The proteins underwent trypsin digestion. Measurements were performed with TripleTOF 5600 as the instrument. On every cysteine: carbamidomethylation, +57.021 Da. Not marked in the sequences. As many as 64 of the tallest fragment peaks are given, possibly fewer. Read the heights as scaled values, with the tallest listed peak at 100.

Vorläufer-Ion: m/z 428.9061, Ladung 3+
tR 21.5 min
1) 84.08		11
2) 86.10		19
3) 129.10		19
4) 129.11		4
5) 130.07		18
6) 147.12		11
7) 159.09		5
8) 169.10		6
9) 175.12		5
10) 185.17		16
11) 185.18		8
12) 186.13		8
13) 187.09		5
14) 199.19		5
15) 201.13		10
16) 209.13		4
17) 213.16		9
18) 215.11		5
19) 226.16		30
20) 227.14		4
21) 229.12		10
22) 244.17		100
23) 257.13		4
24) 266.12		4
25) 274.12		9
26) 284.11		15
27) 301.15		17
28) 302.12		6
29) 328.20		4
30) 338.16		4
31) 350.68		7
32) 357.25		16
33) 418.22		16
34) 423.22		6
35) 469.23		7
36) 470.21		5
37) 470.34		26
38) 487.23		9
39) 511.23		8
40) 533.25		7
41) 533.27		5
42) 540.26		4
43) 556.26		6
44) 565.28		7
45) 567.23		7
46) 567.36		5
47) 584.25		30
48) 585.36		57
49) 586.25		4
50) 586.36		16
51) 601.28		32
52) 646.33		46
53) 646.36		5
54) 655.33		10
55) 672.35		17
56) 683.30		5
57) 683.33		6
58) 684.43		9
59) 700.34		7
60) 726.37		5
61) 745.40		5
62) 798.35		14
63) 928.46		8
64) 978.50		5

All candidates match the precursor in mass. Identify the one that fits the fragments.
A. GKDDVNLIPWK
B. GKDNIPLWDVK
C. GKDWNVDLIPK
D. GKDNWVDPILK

C = GKDWNVDLIPK.

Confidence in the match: secure
Peak labels: 159.09: Imm-W, 169.10: b2-NH3, 186.13: b2, 201.13: internal DL-CO, 226.16: y2-H2O, 227.14: y2-NH3, 229.12: internal DL, 244.17: y2, 274.12: internal DW-CO, 301.15: b3, 302.12: internal DW, 350.68: b6++, 357.25: y3, 423.22: prec-NH3+++, 470.34: y4, 487.23: b4, 567.36: y5-H2O, 584.25: b5-NH3, 585.36: y5, 601.28: b5, 672.35: a6, 684.43: y6, 700.34: b6, 798.35: b7-NH3, 928.46: b8